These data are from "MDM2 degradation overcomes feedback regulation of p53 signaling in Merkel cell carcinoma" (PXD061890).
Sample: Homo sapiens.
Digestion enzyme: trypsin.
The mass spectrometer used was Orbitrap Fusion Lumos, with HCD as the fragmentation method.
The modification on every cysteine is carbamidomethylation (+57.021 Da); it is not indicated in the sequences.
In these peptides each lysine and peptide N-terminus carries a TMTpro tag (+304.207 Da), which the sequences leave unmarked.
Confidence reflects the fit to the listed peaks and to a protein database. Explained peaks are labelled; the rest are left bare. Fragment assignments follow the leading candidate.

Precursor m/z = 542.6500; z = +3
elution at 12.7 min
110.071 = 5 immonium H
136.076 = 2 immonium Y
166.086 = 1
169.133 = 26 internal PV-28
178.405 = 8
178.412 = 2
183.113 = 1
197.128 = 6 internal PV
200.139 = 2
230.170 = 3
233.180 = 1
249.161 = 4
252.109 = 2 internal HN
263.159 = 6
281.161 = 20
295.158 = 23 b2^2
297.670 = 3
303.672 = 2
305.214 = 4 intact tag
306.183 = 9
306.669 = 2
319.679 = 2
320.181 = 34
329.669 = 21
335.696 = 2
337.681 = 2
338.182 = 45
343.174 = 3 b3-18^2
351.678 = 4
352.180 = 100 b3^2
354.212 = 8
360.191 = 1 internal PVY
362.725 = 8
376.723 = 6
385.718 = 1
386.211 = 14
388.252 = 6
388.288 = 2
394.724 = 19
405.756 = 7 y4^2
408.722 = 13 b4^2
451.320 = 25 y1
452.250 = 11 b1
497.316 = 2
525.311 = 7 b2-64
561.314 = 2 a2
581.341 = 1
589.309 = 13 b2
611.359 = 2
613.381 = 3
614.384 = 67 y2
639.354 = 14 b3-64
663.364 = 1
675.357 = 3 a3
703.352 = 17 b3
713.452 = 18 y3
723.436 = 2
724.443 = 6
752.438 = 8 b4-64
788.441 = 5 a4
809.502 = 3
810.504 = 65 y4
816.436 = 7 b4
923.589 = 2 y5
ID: M(+15.99)HNIPVYK
Reliability: firm
Could also be: none close
PTMs: oxidation on M1
Calculated monoisotopic mass: 1624.9256 Da
Matched intensity: 64%
Backbone bonds with an ion: 7 of 7
Protein's organism: Homo sapiens
Neutral mass: 1624.928 Da